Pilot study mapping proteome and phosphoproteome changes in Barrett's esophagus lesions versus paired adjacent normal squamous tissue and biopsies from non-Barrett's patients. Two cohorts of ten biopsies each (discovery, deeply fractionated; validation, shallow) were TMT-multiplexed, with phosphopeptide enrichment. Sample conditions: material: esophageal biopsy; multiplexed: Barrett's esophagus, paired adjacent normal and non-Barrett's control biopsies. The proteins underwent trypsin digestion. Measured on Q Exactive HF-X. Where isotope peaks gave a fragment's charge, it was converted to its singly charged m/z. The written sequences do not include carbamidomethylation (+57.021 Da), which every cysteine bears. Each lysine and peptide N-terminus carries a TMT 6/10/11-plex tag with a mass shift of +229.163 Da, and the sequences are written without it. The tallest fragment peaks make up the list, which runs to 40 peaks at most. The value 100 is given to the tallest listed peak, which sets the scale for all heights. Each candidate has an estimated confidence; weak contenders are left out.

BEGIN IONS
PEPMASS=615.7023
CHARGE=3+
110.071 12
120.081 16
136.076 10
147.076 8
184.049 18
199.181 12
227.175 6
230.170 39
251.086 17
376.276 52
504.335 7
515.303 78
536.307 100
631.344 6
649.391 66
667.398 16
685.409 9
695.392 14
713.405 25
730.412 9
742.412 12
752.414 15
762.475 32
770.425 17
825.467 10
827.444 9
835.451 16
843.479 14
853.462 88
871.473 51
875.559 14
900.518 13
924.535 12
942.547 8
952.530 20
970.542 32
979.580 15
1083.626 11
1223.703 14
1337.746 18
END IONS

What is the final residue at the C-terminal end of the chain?
K = lysine.

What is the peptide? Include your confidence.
{"GLDPTGTVILLCK": 0.99}

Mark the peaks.
199.181 is int(IL-CO), 227.175 is int(IL), 230.170 is intact tag, 376.276 is y1, 515.303 is b3, 536.307 is y2, 649.391 is y3, 685.409 is a5, 695.392 is b5-H2O, 713.405 is b5, 752.414 is b6-H2O, 762.475 is y4, 770.425 is b6, 843.479 is a7, 853.462 is b7-H2O, 871.473 is b7, 875.559 is y5, 942.547 is a8, 952.530 is b8-H2O, 970.542 is b8, 1083.626 is b9

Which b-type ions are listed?
b3, b5, b6, b7, b8 and b9.

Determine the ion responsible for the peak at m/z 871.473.
For m/z 871.473, the assignment is b7: the first 7 residues (GLDPTGT), charge 1+.

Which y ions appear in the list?
y1, y2, y3, y4 and y5.